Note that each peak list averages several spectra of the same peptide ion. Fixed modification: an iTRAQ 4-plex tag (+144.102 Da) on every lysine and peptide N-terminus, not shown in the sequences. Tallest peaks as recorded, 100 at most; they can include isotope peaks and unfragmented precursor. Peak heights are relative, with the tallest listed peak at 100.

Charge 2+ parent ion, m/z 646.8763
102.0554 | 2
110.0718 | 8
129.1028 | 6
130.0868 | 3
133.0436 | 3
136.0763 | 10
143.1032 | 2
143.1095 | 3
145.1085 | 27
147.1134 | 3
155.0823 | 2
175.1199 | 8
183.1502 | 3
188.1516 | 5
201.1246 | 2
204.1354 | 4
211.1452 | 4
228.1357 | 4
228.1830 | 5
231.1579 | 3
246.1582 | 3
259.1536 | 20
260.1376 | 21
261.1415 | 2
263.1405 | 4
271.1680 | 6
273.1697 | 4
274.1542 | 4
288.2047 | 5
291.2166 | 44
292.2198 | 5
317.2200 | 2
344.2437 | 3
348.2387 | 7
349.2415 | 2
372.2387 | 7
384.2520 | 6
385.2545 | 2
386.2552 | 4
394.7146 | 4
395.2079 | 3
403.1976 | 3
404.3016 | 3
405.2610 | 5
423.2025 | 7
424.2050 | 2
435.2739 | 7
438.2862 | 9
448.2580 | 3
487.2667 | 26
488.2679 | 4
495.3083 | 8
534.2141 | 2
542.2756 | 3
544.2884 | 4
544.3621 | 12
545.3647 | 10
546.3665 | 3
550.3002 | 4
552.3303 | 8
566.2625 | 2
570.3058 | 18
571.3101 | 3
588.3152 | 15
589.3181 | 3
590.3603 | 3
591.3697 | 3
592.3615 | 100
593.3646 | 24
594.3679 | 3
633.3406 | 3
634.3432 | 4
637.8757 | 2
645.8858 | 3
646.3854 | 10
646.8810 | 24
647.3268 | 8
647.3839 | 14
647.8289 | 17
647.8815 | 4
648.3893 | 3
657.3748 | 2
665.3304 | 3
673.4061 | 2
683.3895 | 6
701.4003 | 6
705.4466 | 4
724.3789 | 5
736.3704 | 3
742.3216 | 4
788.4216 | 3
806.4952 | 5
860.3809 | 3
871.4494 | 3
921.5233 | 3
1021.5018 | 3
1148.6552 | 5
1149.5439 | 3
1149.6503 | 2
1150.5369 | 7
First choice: NLDTIPGFK (prob. 99%)
Explained intensity: 56%; Backbone bonds with an ion: 8 of 8; Order not shown by the fragments: none
Matched peaks: y4 (592.3615), y1 (291.2166), cleaved tag (145.1085), b3 (487.2667), precursor 2+ (646.8810), y4 isotope (593.3646), b1 (259.1536), b4-H2O (570.3058), b4 (588.3152), precursor 2+ isotope (647.3839), y2 (438.2862), y3 (495.3083), b2 (372.2387), b5-H2O (683.3895), b5 (701.4003), y6 (806.4952), y1 isotope (292.2198), y5 (705.4466), b3 isotope (488.2679), precursor 2+ 2nd isotope (647.8815), int(IP) (211.1452), b4-H2O isotope (571.3101), a1 (231.1579), int(IP-CO) (183.1502), b4 isotope (589.3181), y7 (921.5233), y4 2nd isotope (594.3679), a2 (344.2437), precursor 2+ 3rd isotope (648.3893), a5 (673.4061), int(PG) (155.0823), precursor-H2O 2+ (637.8757)

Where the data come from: organism=Plasmodium falciparum. Method used for fragmentation: HCD.